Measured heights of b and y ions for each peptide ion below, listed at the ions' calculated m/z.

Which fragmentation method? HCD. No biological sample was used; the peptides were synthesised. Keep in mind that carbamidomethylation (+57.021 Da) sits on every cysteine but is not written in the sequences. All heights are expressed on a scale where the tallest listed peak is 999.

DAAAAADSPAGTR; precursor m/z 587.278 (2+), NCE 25
BEGIN PEAKS
987.485, 58 "y11"
916.448, 396 "y10"
845.411, 888 "y9"
774.374, 999 "y8"
703.337, 682 "y7"
673.279, 61 "b8"
588.310, 356 "y6"
586.247, 79 "b7"
501.278, 260 "y5"
494.246, 187 "y11++"
471.220, 230 "b6"
458.728, 114 "y10++"
423.209, 93 "y9++"
404.225, 34 "y4"
400.183, 578 "b5"
387.691, 26 "y8++"
333.188, 43 "y3"
329.146, 710 "b4"
258.108, 803 "b3"
187.071, 301 "b2"
175.119, 46 "y1"
END PEAKS

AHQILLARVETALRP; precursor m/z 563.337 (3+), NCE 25
BEGIN PEAKS
808.983, 1 "y14++"
786.970, 1 "b14++"
785.452, 1 "y7"
747.451, 1 "b7"
740.454, 150 "y13++"
686.383, 1 "y6"
676.425, 49 "y12++"
676.414, 49 "b6"
652.378, 1 "b12++"
619.883, 28 "y11++"
616.859, 1 "b11++"
566.335, 3 "b10++"
563.341, 999 "y10++"
563.330, 999 "b5"
557.341, 16 "y5"
506.799, 7 "y9++"
501.814, 1 "b9++"
471.280, 2 "y8++"
456.293, 1 "y4"
452.280, 3 "b8++"
450.246, 8 "b4"
385.256, 1 "y3"
337.162, 22 "b3"
209.103, 76 "b2"
116.071, 2 "y1"
END PEAKS

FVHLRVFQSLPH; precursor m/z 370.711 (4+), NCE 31
BEGIN PEAKS
899.525, 40 "b7"
752.457, 84 "b6"
653.388, 108 "b5"
548.817, 59 "y9++"
514.295, 127 "b8++"
453.246, 94 "y4"
450.266, 158 "b7++"
411.900, 49 "y10+++"
384.203, 160 "b3"
376.732, 140 "b6++"
366.214, 59 "y3"
327.198, 380 "b5++"
253.130, 949 "y2"
247.144, 85 "b2"
156.077, 999 "y1"
127.068, 20 "y2++"
END PEAKS

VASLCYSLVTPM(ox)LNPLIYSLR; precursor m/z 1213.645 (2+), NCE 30
BEGIN PEAKS
1532.850, 268 "y13"
1433.782, 723 "y12"
1332.734, 999 "y11"
1088.646, 89 "y9"
975.562, 192 "y8"
894.439, 76 "b8"
861.519, 359 "y7"
538.298, 392 "y4"
375.235, 73 "y3"
258.145, 98 "b3"
175.119, 50 "y1"
END PEAKS

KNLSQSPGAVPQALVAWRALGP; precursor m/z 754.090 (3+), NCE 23
BEGIN PEAKS
1073.100, 316 "b21++"
1044.589, 840 "b20++"
988.047, 149 "b19++"
982.532, 739 "b10"
883.463, 131 "b9"
869.499, 296 "y8"
781.438, 141 "b16++"
770.431, 412 "y7"
745.920, 230 "b15++"
699.394, 301 "y6"
696.386, 382 "b14++"
639.870, 999 "y12++"
604.325, 149 "b12++"
571.320, 61 "b5"
540.296, 81 "b11++"
513.314, 88 "y5"
442.235, 67 "b9++"
173.092, 524 "y2"
116.071, 241 "y1"
END PEAKS

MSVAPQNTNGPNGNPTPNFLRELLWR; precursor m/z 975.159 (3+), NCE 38
BEGIN PEAKS
1541.859, 70 "y12"
1343.758, 48 "y10"
1268.146, 368 "y22++"
1219.620, 79 "y21++"
1155.591, 210 "y20++"
1098.569, 132 "y19++"
1048.045, 267 "y18++"
991.024, 532 "y17++"
962.513, 346 "y16++"
913.987, 120 "y15++"
856.965, 287 "y14++"
828.454, 155 "y13++"
771.433, 679 "y12++"
716.409, 216 "y5"
672.383, 294 "y10++"
587.366, 324 "y4"
474.282, 152 "y3"
389.185, 107 "b4"
361.198, 259 "y2"
318.148, 432 "b3"
219.080, 646 "b2"
175.119, 999 "y1"
END PEAKS

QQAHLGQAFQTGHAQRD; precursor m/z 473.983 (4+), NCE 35
BEGIN PEAKS
1130.534, 80 "y10"
1059.497, 133 "y9"
912.428, 312 "y8"
784.370, 902 "y7"
763.385, 23 "b7"
714.853, 31 "y13++"
683.322, 714 "y6"
658.311, 70 "y12++"
635.326, 270 "b6"
634.313, 20 "b12++"
629.800, 17 "y11++"
626.300, 359 "y5"
578.305, 54 "b5"
565.771, 144 "y10++"
546.269, 40 "y15+++"
535.262, 32 "b15+++"
530.252, 254 "y9++"
522.590, 33 "y14+++"
491.249, 65 "b9++"
489.242, 999 "y4"
465.220, 96 "b4"
456.718, 115 "y8++"
420.202, 361 "y11+++"
418.204, 291 "y3"
392.688, 250 "y7++"
382.196, 29 "b7++"
353.837, 20 "y9+++"
342.165, 135 "y6++"
328.162, 19 "b3"
318.167, 59 "b6++"
313.654, 409 "y5++"
290.146, 125 "y2"
257.124, 203 "b2"
134.045, 9 "y1"
END PEAKS